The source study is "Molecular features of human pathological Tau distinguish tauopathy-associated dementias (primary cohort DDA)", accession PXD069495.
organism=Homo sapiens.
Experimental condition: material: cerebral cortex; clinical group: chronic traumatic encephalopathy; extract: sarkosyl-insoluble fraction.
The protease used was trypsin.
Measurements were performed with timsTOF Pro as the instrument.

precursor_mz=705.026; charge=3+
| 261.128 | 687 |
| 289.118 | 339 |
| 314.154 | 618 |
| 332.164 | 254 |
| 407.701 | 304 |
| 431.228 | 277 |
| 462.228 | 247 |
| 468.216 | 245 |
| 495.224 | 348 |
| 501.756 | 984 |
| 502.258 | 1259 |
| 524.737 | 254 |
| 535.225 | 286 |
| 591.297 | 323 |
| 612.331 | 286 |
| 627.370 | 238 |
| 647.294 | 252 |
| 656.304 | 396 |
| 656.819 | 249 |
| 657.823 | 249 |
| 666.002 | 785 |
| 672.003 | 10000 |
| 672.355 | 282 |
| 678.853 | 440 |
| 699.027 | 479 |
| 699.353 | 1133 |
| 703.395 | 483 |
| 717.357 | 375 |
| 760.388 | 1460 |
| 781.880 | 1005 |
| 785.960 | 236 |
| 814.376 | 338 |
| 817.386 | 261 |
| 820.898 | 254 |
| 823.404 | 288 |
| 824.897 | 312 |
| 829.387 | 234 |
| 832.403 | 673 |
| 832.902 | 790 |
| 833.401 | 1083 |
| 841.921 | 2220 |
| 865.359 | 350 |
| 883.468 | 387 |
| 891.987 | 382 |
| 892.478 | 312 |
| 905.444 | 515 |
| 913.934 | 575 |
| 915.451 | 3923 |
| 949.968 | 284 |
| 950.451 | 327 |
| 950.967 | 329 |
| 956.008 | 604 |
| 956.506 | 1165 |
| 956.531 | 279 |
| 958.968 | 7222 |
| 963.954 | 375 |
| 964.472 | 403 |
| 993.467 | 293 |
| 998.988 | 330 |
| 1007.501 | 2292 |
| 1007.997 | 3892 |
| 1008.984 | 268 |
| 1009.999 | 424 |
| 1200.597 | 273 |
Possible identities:
- VPSFYYRPTPSDC[Propionamide]QLLR (99%)
Modifications: propionamide on C13 | Formula: C96H145N25O27S | Theoretical neutral mass: 2112.0462 Da | Bonds covered: 10 of 16 | Source protein: Arf-GAP with dual PH domain-containing protein 1 (ADAP1, O75689) | Protein positions: 89-105 | Protein's organism: Homo sapiens
Annotated peaks:
- 703.395: y5
- 905.444: y7
- 501.756: y8++
- 1200.597: y10
- 678.853: y11++
- 760.388: y12++
- 841.921: y13++
- 915.451: y14++
- 958.968: y15++
- 1007.501: y16++
- 672.003: y16+++
- 431.228: b4
- 832.902: y13-H2O++
- 833.401: y13-NH3++
- 949.968: y15-H2O++
- 950.451: y15-NH3++
- 998.988: y16-NH3++
- 993.467: b8-NH3
- 699.027: prec-H2O+++
- 699.353: prec-NH3+++
- 495.224: int(PSFY)
- 1007.997: y16++ 13C